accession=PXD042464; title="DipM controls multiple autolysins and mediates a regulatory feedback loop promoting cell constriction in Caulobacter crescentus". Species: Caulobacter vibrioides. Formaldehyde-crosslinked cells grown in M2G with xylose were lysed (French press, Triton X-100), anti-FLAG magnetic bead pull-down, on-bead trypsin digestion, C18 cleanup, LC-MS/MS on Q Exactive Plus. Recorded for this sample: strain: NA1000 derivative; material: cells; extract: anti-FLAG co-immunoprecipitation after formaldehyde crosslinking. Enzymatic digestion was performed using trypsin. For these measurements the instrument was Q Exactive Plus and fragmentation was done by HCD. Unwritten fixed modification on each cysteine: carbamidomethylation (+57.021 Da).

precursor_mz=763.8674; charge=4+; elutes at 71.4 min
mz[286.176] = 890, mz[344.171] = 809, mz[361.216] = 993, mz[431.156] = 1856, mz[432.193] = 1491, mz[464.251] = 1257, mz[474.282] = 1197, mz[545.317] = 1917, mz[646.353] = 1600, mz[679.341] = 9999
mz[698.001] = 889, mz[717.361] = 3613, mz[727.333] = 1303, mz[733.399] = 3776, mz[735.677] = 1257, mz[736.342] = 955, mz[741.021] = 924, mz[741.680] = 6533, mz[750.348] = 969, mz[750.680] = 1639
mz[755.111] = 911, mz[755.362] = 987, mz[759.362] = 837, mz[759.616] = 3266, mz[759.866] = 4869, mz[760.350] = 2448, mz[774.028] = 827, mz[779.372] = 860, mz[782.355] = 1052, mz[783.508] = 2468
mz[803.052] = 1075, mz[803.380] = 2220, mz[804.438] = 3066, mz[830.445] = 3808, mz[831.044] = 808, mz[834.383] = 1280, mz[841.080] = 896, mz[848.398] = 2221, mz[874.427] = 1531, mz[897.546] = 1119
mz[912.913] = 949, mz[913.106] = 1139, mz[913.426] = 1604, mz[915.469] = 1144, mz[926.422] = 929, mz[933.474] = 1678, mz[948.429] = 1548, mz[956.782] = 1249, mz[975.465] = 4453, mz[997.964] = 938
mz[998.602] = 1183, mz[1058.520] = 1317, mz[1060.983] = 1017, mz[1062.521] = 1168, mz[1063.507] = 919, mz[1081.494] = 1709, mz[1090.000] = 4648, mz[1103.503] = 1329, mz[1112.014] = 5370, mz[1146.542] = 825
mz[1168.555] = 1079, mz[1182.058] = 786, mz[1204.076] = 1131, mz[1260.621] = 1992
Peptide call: no reliable match
Observed mass: 3051.440 Da